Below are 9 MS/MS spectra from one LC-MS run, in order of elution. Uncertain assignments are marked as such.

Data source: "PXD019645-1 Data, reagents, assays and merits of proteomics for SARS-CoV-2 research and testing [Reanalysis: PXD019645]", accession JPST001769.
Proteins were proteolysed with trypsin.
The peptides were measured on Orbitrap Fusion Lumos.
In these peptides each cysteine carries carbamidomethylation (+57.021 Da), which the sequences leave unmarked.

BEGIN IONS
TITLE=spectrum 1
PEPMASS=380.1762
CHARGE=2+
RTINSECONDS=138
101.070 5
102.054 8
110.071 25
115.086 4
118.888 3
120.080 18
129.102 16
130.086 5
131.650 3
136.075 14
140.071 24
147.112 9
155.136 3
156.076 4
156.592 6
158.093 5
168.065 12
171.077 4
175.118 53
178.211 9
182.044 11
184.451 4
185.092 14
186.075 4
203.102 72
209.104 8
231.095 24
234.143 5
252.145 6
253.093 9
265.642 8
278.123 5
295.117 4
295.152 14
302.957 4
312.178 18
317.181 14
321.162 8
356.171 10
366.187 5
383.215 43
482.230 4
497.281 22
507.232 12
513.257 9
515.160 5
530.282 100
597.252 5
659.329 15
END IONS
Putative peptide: no peptide assigned
Measured neutral mass: 758.338 Da

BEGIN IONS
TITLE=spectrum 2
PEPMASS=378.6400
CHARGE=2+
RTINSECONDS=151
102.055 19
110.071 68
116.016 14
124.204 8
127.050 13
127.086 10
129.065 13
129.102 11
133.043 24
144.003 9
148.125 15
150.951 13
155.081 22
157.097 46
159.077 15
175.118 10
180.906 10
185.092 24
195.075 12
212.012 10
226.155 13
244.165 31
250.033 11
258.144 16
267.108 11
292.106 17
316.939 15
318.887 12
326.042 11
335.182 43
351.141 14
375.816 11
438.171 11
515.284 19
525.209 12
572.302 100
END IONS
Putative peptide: unidentified
Measured neutral mass: 755.265 Da

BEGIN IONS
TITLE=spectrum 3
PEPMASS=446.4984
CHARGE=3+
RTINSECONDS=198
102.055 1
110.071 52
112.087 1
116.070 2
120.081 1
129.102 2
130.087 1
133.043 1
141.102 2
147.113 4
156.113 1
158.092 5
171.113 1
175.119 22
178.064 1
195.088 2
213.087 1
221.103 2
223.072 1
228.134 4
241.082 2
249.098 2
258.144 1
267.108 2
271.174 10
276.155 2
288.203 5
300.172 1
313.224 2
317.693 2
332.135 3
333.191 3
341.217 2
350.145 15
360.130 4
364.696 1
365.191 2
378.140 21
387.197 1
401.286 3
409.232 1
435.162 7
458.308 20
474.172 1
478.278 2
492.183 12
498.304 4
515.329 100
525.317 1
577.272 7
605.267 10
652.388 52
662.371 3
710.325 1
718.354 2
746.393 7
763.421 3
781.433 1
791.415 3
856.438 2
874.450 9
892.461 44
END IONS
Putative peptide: unknown
Measured neutral mass: 1336.473 Da

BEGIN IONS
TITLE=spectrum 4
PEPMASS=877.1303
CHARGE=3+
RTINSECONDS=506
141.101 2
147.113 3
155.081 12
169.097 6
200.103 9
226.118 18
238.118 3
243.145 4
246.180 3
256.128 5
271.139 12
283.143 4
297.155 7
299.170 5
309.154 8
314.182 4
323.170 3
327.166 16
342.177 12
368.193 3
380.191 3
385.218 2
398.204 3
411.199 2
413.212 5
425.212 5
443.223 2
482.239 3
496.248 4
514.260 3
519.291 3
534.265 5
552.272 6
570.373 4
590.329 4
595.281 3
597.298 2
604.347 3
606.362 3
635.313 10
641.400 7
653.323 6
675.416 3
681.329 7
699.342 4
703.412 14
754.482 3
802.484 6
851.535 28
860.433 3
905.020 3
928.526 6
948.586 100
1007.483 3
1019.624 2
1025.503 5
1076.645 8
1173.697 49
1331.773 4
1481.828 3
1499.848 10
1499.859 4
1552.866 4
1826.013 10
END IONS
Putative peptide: no reliable match
Measured neutral mass: 2628.369 Da

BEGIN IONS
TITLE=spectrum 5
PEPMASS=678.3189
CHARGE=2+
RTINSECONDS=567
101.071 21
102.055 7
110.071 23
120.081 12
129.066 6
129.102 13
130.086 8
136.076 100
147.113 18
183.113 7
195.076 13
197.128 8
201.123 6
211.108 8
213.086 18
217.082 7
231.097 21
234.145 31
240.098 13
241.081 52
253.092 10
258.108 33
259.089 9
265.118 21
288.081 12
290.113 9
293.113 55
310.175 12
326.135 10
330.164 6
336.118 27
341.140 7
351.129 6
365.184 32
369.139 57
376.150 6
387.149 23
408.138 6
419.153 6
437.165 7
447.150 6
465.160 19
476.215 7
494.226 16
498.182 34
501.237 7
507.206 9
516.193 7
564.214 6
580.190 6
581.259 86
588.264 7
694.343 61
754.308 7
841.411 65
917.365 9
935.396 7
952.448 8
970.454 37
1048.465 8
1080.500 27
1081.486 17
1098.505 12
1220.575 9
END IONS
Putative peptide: not identified
Measured neutral mass: 1354.623 Da

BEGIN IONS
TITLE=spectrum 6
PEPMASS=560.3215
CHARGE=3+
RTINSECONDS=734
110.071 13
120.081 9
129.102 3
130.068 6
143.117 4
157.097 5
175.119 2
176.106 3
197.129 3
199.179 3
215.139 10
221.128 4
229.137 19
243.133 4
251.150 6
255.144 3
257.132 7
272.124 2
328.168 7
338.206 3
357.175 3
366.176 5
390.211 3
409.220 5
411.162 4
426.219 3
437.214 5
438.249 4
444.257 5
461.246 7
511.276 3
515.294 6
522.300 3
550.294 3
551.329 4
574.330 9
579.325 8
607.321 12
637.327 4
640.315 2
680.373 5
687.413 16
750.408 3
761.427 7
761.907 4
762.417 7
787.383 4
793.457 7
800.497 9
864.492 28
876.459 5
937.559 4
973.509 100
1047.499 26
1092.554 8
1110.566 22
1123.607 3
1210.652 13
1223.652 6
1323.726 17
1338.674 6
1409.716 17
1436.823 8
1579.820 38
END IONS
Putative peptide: unassigned
Measured neutral mass: 1677.943 Da

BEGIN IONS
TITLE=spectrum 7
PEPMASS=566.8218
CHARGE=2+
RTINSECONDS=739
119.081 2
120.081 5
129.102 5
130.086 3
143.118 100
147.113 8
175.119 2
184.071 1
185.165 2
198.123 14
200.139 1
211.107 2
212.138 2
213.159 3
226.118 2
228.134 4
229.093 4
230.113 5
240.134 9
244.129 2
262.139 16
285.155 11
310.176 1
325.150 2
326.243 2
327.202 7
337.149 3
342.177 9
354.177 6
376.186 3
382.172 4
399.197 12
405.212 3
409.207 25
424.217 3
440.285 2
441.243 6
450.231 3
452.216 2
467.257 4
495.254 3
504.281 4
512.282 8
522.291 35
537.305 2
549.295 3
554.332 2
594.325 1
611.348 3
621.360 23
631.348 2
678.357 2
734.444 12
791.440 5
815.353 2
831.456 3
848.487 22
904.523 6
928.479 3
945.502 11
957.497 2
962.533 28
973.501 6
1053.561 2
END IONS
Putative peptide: unknown
Measured neutral mass: 1131.629 Da

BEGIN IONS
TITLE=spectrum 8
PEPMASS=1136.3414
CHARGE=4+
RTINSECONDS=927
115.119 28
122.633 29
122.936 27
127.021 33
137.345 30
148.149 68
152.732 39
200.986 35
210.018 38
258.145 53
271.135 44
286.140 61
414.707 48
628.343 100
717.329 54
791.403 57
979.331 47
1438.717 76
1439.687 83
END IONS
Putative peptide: no reliable match
Measured neutral mass: 4541.336 Da

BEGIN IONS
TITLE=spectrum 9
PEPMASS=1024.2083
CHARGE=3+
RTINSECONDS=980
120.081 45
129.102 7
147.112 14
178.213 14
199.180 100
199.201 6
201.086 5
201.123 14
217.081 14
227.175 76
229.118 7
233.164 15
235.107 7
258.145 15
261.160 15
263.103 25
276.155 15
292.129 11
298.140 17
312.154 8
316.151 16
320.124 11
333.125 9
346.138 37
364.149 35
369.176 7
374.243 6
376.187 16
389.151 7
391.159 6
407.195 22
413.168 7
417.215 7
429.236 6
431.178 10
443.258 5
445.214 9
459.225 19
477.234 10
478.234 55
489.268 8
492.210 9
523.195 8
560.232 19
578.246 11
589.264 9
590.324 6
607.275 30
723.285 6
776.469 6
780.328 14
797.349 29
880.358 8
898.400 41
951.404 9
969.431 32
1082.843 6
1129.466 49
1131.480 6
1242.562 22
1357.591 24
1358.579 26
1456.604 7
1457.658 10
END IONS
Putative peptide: no peptide assigned
Measured neutral mass: 3069.603 Da